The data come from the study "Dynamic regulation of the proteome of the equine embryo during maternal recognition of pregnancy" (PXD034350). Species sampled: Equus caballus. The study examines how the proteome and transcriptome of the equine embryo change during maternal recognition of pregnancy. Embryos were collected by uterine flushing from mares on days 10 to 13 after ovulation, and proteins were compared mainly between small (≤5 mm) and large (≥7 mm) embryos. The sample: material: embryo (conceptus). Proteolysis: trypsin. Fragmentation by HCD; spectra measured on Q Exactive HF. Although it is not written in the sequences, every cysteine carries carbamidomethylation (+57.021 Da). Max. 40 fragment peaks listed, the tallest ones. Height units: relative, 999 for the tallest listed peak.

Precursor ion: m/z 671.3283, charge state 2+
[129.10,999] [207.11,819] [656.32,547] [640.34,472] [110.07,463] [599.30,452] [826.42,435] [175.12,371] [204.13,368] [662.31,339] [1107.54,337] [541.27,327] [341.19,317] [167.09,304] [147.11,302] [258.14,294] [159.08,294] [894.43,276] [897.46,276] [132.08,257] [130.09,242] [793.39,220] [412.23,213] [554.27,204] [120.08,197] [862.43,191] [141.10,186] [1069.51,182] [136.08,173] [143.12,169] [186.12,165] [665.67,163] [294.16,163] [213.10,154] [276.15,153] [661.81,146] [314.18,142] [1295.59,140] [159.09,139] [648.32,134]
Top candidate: SFGGVTHGPPEEK
Est. probability: 99%
Alternative assignments: n/a
PTMs: none; Calculated mass: 1340.6361 Da; Mass error: +4.4 ppm; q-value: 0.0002; Taxon: Equus caballus; Neutral mass: 1340.642 Da
Fragment ions: 110.07 -> Imm-H, 120.08 -> Imm-F, 129.10 -> y(1)-H2O, 130.09 -> y(1)-NH3, 147.11 -> y(1), 207.11 -> a(2), 258.14 -> y(2)-H2O, 276.15 -> y(2), 554.27 -> y(11)++, 599.30 -> y(5), 656.32 -> y(6), 793.39 -> y(7), 894.43 -> y(8), 1107.54 -> y(11)